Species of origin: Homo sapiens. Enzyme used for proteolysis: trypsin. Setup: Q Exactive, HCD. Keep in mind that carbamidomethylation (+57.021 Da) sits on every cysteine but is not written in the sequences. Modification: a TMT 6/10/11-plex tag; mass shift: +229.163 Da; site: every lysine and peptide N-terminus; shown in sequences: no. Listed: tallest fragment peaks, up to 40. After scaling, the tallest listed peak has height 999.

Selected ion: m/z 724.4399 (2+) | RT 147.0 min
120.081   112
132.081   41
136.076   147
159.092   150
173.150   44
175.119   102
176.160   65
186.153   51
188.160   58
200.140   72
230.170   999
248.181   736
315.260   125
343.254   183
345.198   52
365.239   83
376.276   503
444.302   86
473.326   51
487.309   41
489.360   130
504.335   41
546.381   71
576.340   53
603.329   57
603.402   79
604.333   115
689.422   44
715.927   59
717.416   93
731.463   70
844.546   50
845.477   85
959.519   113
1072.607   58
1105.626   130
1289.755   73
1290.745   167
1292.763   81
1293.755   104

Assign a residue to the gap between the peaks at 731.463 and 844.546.
The spacing of 113.083 matches leucine or isoleucine (L/I), whose residue mass is 113.084.

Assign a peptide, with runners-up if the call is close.
LTCLQNLK
Chance of being right: 99%

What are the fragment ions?
whole tag: 230.17
a(1): 315.26
b(1): 343.25
y(1): 376.28
b(2): 444.30
y(2): 489.36
a(3): 576.34
y(3): 603.40
b(3): 604.33
a(4): 689.42
p-NH3++: 715.93
b(4): 717.42
y(4): 731.46
y(5): 844.55
b(5): 845.48
b(6): 959.52
b(7): 1072.61
y(7): 1105.63

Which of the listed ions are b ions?
b1, b2, b3, b4, b5, b6 and b7.

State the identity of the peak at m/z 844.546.
The signal at m/z 844.546 corresponds to y(5), namely the last 5 residues (LQNLK), charge 1+.

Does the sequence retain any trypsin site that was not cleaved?
Zero.

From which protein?
Complement decay-accelerating factor (CD55, P08174), residues 143 to 150.